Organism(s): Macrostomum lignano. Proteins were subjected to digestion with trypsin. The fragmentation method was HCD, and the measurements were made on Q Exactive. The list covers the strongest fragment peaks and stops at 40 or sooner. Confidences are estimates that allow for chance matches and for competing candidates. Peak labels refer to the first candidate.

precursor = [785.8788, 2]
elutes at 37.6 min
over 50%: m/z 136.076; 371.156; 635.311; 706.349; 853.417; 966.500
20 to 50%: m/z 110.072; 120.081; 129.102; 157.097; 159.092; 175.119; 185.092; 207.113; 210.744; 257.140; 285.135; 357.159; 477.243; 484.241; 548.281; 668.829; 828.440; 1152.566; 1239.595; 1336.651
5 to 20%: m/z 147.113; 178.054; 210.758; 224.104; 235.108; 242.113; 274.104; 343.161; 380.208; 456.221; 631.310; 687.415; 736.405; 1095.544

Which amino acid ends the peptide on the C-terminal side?
Arginine, written R.

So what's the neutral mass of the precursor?
The calculation (m/z − 1.00728) × 2 returns 1569.743 Da.

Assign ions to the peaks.
175.119 = y1 +R; 477.243 = y5; 548.281 = y6 +A; 635.311 = y7 +S; 706.349 = y8 +A; 853.417 = y9 +F; 966.500 = y10 +L; 1095.544 = y11 +E; 1152.566 = y12 +G; 1239.595 = y13 +S; 1336.651 = y14 +P; 668.829 = y14^2; 235.108 = b2 +YA; 207.113 = a2; 157.097 = int. PS-CO; 185.092 = int. PS; 224.104 = int. PSG-H2O; 242.113 = int. PSG; 274.104 = int. SGE; 371.156 = int. PSGE; 484.241 = int. PSGEL; 631.310 = int. PSGELF; 120.081 = Imm-F; 136.076 = Imm-Y

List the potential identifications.
YAPSGELFASAGSTGR - 0.99

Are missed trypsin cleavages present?
None.

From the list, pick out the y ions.
y1, y5, y6, y7, y8, y9, y10, y11, y12, y13 and y14.

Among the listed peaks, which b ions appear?
b2.